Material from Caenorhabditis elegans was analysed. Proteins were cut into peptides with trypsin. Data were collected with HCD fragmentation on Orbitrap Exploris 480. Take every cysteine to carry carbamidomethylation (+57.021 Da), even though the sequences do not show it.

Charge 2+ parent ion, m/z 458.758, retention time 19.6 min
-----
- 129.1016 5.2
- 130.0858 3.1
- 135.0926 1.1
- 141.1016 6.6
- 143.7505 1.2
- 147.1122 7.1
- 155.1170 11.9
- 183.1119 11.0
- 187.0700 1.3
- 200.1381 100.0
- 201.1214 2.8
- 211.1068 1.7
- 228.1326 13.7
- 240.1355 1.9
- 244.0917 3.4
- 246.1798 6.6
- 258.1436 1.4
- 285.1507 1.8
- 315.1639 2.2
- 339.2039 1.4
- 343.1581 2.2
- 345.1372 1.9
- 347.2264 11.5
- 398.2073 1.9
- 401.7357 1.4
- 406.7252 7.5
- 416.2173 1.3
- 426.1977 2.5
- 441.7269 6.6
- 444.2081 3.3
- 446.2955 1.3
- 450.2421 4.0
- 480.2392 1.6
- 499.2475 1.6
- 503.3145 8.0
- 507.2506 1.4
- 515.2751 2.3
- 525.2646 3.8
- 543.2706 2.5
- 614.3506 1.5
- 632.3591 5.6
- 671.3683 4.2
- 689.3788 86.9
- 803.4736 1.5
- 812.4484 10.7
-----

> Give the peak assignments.
* 200.1381 = a2
* 689.3788 = y7
* 228.1326 = b2
* 347.2264 = y3
* 183.1119 = int VT-H2O
* 503.3145 = y5
* 147.1122 = y1
* 246.1798 = y2
* 632.3591 = y6
* 129.1016 = y1-H2O
* 671.3683 = y7-H2O
* 450.2421 = precursor-NH3++
* 244.0917 = int GEG
* 130.0858 = y1-NH3
* 201.1214 = int VT
* 343.1581 = int GEGV
* 285.1507 = b3
* 211.1068 = b2-NH3
* 614.3506 = y6-H2O
* 258.1436 = int GVT
* 401.7357 = y8++
* 446.2955 = y4
* 187.0700 = int GE

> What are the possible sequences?
NIGEGVTVK
Reliability: near certain, 99%
Runners-up: none close

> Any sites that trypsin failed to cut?
Missed cleavages: none.

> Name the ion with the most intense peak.
m/z 200.1381 corresponds to a2, i.e. the first 2 residues (NI), charge 1+, minus CO.

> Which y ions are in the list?
y1, y2, y3, y4, y5, y6, y7 and y8.

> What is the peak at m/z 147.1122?
The m/z 147.1122 peak is y1, meaning the last residue (K), charge 1+.